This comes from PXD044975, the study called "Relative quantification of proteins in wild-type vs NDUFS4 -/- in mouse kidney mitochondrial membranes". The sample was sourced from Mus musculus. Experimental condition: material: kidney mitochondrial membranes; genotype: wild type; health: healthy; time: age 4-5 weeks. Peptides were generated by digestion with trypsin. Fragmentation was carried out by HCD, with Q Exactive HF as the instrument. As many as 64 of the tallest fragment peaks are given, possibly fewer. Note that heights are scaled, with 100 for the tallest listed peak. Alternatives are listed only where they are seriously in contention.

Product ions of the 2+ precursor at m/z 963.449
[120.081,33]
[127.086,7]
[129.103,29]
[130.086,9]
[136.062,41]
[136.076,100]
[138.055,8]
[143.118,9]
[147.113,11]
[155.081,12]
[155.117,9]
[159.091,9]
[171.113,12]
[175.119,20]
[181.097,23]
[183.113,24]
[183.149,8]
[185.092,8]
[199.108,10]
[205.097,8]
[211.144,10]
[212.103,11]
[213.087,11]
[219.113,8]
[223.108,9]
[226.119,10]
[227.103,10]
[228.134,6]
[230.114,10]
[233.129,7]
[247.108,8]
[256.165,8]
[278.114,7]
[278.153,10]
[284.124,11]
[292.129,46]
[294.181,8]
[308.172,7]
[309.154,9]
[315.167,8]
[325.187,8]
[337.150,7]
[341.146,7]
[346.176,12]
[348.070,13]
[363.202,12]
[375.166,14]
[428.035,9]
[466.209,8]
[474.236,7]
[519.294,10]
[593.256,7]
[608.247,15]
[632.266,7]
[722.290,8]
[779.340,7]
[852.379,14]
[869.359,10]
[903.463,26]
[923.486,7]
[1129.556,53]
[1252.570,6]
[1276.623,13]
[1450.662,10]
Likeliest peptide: GAYQTEFPEGPTEQLMK [90%]
Formula: C85H128N20O29S
Calculated monoisotopic mass: 1924.8877 Da
Intensity explained: 41%
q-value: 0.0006
Protein: Bifunctional epoxide hydrolase 2 (Ephx2, P34914)
Protein's organism: Mus musculus
Precursor neutral mass: 1924.883 Da
Cleavage: one end was not made by the enzyme
Peak annotations:
m/z 120.081: immonium F
m/z 129.103: y1-H2O
m/z 130.086: y1-NH3
m/z 136.076: immonium Y
m/z 147.113: y1
m/z 278.153: y2
m/z 284.124: int PEG
m/z 292.129: b3
m/z 519.294: y4
m/z 632.266: b6-H2O
m/z 779.340: b7-H2O
m/z 903.463: y8
m/z 1129.556: y10
m/z 1276.623: y11